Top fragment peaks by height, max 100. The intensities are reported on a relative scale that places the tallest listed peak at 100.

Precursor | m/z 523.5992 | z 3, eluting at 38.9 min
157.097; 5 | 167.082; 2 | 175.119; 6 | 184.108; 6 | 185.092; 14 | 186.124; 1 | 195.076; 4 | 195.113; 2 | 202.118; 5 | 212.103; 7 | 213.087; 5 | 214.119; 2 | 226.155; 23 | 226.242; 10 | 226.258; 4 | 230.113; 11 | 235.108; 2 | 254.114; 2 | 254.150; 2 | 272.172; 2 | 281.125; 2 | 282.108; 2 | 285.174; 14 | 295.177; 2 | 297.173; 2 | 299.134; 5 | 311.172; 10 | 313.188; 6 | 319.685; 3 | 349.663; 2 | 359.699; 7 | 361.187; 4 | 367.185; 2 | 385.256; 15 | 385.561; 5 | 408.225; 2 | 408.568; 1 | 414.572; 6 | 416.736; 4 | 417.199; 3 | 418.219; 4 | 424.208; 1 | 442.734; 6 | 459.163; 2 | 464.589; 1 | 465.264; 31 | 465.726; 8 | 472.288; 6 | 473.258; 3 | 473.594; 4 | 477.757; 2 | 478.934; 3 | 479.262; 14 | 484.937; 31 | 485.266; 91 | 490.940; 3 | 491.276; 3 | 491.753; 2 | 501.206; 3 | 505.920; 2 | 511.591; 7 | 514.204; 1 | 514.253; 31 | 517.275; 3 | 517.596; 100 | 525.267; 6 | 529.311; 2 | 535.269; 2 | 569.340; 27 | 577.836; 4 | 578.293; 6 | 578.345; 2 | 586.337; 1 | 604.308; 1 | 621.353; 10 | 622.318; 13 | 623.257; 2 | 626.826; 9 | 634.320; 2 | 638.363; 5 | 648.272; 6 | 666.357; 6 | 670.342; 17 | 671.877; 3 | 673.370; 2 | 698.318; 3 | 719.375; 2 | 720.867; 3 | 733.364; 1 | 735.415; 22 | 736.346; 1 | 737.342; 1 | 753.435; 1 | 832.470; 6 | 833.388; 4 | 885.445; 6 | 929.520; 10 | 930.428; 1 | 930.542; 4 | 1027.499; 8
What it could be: {"QTSPKPPPS(ph)PSPLR": "99%"}
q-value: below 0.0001
Identified fragments:
157.097: internal SP-28
167.082: internal SP-18
175.119: y1
185.092: internal SP
195.113: internal PP
202.118: a2
212.103: b2-18
213.087: b2-17
226.155: internal PK
230.113: b2
285.174: y5^2
295.177: internal SPK-18
299.134: b3-18
311.172: b6-18^2
313.188: internal SPK
319.685: y6-98^2
359.699: b7-18^2
385.256: y3
408.225: b8-18^2
416.736: y8-98^2
417.199: y7^2
418.219: y11^3
459.163: internal PPPS(ph)
465.264: y9-98^2
465.726: y8^2
472.288: y4
490.940: p-98^3
491.276: p-98^3+i
514.253: y9^2
517.596: p-18^3
525.267: b5-17
529.311: y10-98^2
569.340: y5
577.836: y11-98^2
621.353: y12-98^2
622.318: b6-17
626.826: y11^2
638.363: y6-98
670.342: y12^2
671.877: y13-98^2
719.375: b7-17
720.867: y13^2
735.415: y7-98
736.346: y6
832.470: y8-98
833.388: y7
929.520: y9-98
1027.499: y9

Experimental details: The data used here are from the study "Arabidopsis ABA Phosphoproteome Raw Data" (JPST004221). The origin of the sample is Arabidopsis thaliana. Recorded for this sample: strain: Col-0; genotype: wild type; material: root; treatment: abscisic acid (ABA); dose: 50 µM; time: 0 min; extract: phosphopeptide enrichment (HAMMOC). For digestion, trypsin was used. Instrument: Q Exactive, HCD.